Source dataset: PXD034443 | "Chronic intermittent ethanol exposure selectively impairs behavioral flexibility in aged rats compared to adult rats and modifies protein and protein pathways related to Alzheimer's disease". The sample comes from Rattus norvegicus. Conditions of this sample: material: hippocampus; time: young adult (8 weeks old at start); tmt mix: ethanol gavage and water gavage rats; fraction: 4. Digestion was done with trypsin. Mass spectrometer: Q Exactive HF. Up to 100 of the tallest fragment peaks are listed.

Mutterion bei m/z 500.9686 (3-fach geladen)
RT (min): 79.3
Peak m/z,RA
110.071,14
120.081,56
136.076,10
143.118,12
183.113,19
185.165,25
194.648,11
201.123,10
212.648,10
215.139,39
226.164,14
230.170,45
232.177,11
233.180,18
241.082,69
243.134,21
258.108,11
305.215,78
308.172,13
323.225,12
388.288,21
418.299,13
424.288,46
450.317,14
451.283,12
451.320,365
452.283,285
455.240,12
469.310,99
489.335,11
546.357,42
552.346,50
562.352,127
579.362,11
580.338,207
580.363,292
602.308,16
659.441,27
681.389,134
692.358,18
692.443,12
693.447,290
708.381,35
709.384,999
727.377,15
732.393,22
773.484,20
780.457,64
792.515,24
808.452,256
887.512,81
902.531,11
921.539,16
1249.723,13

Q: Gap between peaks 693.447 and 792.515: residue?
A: Here the gap is 99.068, a match for valine (V) with its residue mass of 99.068.

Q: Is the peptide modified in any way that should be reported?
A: Yes, the peptide is modified: a TMTpro tag on the N-terminus and a TMTpro tag on K7.

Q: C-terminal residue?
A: Lysine (K)

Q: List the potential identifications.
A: (tmtpro)-FQEVLEK(tmtpro)
Est. probability: 99%
Could also be: -

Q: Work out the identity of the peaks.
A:
* 120.081 = immonium F
* 215.139 = LE-CO internal
* 226.164 = y1++
* 243.134 = LE internal
* 258.108 = QE internal
* 305.215 = whole tag
* 424.288 = a1
* 451.320 = y1
* 452.283 = b1
* 552.346 = a2
* 562.352 = y2-H2O
* 580.338 = b2
* 580.363 = y2
* 681.389 = a3
* 692.358 = b3-NH3
* 693.447 = y3
* 709.384 = b3
* 780.457 = a4
* 792.515 = y4
* 808.452 = b4
* 921.539 = b5

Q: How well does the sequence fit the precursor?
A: The calculated m/z equals 500.9688; accordingly, the error equals -0.3 ppm.

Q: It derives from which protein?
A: T-complex 11 like 1 (Tcp11l1, A0A8I5ZPS2), residues 250 to 256.

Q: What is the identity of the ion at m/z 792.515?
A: m/z 792.515 is y4: the last 4 residues (VLEK), charge 1+.

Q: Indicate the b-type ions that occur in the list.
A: b1, b2, b3, b4 and b5.